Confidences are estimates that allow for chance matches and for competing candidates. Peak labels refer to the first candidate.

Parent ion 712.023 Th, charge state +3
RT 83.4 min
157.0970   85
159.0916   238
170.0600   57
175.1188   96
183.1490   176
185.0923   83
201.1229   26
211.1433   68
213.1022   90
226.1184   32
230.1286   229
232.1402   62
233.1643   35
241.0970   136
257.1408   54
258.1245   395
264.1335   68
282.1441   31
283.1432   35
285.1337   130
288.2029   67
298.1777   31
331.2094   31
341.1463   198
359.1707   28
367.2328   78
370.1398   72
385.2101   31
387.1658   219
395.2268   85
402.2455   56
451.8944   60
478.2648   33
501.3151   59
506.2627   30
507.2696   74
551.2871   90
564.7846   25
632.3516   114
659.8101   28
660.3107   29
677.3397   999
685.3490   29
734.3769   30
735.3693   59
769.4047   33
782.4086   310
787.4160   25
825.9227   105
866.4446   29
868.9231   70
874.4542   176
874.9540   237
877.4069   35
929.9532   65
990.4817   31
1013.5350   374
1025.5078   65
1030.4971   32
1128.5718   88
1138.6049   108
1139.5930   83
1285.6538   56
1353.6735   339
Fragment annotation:
* 175.1188 = y1
* 232.1402 = y2
* 331.2094 = y3
* 402.2455 = y4
* 501.3151 = y5
* 632.3516 = y6
* 385.2101 = y7(2+)
* 1013.5350 = y9
* 507.2696 = y9(2+)
* 564.7846 = y10(2+)
* 1353.6735 = y12
* 677.3397 = y12(2+)
* 782.4086 = y14(2+)
* 825.9227 = y15(2+)
* 874.4542 = y16(2+)
* 258.1245 = b2
* 387.1658 = b3
* 230.1286 = a2
* 359.1707 = a3
* 157.0970 = VG internal
* 183.1490 = PL-CO internal
* 185.0923 = PS internal
* 211.1433 = PL internal
* 226.1184 = PQ internal
* 257.1408 = FH-CO internal
* 264.1335 = PSP-H2O internal
* 282.1441 = PSP internal
* 285.1337 = FH internal
* 298.1777 = SPL internal
* 341.1463 = PQD internal
* 395.2268 = PSPL internal
* 159.0916 = imm W
* 874.9540 = y16(2+)+i
Candidates, best first:
1. WAEPSPLPQDPFHMVAVGR | 99%
Modified residues: none
Formula: C98H144N26O26S
Bonds covered: 14 of 18
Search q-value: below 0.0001
Protein: Glycosyl transferase, group 1 (Pden_0840, A1B0A8)
Protein's organism: Paracoccus denitrificans
Observed mass: 2133.047 Da

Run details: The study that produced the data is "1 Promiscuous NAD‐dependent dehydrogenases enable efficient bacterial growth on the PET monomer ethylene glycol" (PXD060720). In terms of species, the sample is from Paracoccus denitrificans SD1. Recorded for this sample: material: cells. Proteins were subjected to digestion with trypsin. Fragment spectra were generated by HCD and measured on Orbitrap Exploris 480.